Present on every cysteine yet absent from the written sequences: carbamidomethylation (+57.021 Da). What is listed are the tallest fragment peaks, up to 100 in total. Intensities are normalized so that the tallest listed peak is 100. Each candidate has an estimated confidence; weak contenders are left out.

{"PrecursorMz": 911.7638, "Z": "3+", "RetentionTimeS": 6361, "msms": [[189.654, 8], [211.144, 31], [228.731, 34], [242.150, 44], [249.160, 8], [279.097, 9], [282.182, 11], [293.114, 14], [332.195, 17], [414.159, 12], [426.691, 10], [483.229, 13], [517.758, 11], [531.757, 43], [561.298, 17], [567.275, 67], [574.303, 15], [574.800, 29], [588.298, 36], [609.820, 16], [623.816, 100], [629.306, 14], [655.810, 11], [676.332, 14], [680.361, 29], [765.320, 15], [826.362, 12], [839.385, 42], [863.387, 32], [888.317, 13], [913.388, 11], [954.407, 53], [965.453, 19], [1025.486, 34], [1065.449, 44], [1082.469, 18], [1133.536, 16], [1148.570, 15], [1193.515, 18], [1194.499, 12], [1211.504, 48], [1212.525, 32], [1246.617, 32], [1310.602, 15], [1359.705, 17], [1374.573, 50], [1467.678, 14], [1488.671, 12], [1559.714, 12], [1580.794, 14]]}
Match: IPLCEQHSPLALYEQDYDTQGQK (confidence 99%)
Modified residues: only the fixed ones | Chemical formula: C119H181N31O41S | Precursor mass error: -2.1 ppm | Matched intensity: 58% | Bond coverage: 14 of 22 | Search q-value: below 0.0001 | Protein: K+/Cl-Cotransporter (kcc-2, H2KZC3) | Position in protein: 99-121 | Precursor neutral mass: 2732.270 Da | Order not fixed by the main ion series: L3-S8, T19-Q20, G21-K23
Interpreted peaks: y3 +GQK 332.195, y5 +TQ 561.298, y6 +D 676.332, y7 +Y 839.385, y8 +D 954.407, y9 +Q 1082.469, y10 +E 1211.504, y11 +Y 1374.573, y22++ 1310.602, b2 +IP 211.144, b8 965.453, b8++ 483.229, b9++ +P 531.757, b10++ +L 588.298, b11 +A 1246.617, b11++ 623.816, b12 +L 1359.705, b12++ 680.361, y9-NH3 1065.449, y10-H2O 1193.515, y10-NH3 1194.499, int(DY) 279.097, int(PLA) 282.182, int(YE) 293.114

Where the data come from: The sample was taken from Caenorhabditis elegans. Young adult worms sonicated in PTS buffer; biotinylated proteins enriched on streptavidin agarose; reduced, alkylated, trypsin digested, detergent removed, C18 desalted. The sample: material: whole animals, neuronal proteins labelled by TurboID; genotype: pan-neuronal pkc-1(A160E) gain of function; pan-neuronal TurboID; time: young adult; extract: streptavidin-enriched proteins, total peptides. Proteins were cut into peptides with trypsin. Data were collected with HCD fragmentation on Q Exactive HF.